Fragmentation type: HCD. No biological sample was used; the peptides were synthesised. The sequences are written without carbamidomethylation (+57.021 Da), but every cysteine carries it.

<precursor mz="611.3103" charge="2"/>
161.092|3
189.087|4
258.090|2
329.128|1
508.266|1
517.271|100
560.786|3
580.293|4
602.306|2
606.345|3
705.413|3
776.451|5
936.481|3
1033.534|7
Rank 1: TSPCAVSSATLK
Reliability: 0.99
Chemical formula: C50H88N14O19S | Calculated monoisotopic mass: 1220.6071 Da | Mass error: -0.9 ppm | Backbone bonds with an ion: 6 of 11 | Measured neutral mass: 1220.606 Da
Peaks accounted for:
ion	m/z
a2	161.092
b2	189.087
int PC	258.090
int PCA	329.128
y10-H2O^2	508.266
y10^2	517.271
y11^2	560.786
precursor-H2O^2	602.306
y6	606.345
y7	705.413
y8	776.451
y9	936.481
y10	1033.534